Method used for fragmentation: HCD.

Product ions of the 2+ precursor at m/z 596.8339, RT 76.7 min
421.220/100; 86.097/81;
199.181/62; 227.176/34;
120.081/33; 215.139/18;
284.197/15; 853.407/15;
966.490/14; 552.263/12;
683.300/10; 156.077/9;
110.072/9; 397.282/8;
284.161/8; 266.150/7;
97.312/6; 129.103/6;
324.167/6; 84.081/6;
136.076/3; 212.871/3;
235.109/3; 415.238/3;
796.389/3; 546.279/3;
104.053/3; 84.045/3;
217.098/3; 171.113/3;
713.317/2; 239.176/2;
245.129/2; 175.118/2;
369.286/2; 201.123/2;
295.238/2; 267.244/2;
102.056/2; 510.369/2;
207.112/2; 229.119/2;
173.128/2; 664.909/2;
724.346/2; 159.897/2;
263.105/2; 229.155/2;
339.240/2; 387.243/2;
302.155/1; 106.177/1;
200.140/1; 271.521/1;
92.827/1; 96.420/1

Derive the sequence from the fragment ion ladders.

Given a precursor m/z of 596.8339 and a charge of 2+, the neutral mass equals 1191.653 Da.

Take water plus a proton (19.018) as the start and read the y series from the C-terminus:
y1 156.077: +137.059 = H
y3 324.167: +168.090 = a mass that would fit A + P
y4 421.220: +97.053 = P
y5 552.263: +131.043 = M
y6 683.300: +131.037 = M
y7 796.389: +113.089 = L/I
y8 853.407: +57.018 = G
y9 966.490: +113.083 = L/I
From the end of the y ladder to the whole peptide (MH+): 226.17 = a gap consistent with L/I + L/I

Starting from a proton (1.007), the b series reads from the N-terminus:
b2 227.176: +226.169 = a gap consistent with L/I + L/I
b4 397.282: +170.106 = a mass that would fit A + V, or G + L/I
b5 510.369: +113.087 = L/I

That gives <226.169>LGLMMP<168.090>H; these steps do not settle the rest. L stands for leucine or isoleucine, which have the same mass.

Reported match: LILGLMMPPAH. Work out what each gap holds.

LI weighs 226.168, for the gap of 226.169.
PA weighs 168.090, for the gap of 168.090.
Whole peptide: calculated 1191.651 Da, measured 1191.653.

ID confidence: 99%
Fragment annotation: y1 +H (156.077), y3 +PA (324.167), y4 +P (421.220), y5 +M (552.263), y6 +M (683.300), y7 +L (796.389), y8 +G (853.407), y9 +L (966.490), b2 +LI (227.176), b4 +LG (397.282), b5 +L (510.369), a2 (199.181), a4 (369.286), LG internal (171.113), PPA internal (266.150), ILG internal (284.197), GLM internal (302.155), LGLM internal (415.238), Imm-L/I (86.097), Imm-M (104.053), Imm-H (110.072)